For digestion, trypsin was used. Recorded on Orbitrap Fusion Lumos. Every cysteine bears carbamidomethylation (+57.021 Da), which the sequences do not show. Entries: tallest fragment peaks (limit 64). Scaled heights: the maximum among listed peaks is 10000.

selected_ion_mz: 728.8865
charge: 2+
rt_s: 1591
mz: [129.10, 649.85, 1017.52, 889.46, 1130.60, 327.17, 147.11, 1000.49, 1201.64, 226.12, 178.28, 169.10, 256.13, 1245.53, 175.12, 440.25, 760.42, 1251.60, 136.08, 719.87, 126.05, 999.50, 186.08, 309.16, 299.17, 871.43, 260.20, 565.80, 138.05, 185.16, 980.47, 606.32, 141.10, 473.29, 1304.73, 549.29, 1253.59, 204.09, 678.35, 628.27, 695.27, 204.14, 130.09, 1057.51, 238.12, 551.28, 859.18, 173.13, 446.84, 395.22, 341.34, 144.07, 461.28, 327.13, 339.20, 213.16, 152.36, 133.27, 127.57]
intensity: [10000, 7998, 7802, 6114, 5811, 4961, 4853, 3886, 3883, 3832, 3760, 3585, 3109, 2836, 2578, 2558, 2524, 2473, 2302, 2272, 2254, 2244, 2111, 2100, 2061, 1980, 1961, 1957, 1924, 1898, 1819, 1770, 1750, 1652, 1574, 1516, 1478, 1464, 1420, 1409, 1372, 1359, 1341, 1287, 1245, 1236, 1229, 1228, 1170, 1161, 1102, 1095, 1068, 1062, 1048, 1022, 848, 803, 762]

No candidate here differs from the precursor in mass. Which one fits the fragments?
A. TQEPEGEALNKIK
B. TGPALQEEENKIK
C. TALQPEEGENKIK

Candidate B. Matched b and y ions by option: 3 for A, 13 for B and 3 for C.

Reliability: 99%
Peak identities: 147.11 [y1], 260.20 [y2], 760.42 [y6], 889.46 [y7], 1017.52 [y8], 1130.60 [y9], 565.80 [y9++], 1201.64 [y10], 649.85 [y11++], 678.35 [y12++], 256.13 [b3], 327.17 [b4], 440.25 [b5], 129.10 [y1-H2O], 130.09 [y1-NH3], 999.50 [y8-H2O], 1000.49 [y8-NH3], 238.12 [b3-H2O], 309.16 [b4-H2O], 551.28 [b6-NH3], 299.17 [a4], 719.87 [precursor-H2O++], 141.10 [internal PA-CO], 169.10 [internal PA], 226.12 [internal GPA], 339.20 [internal GPAL]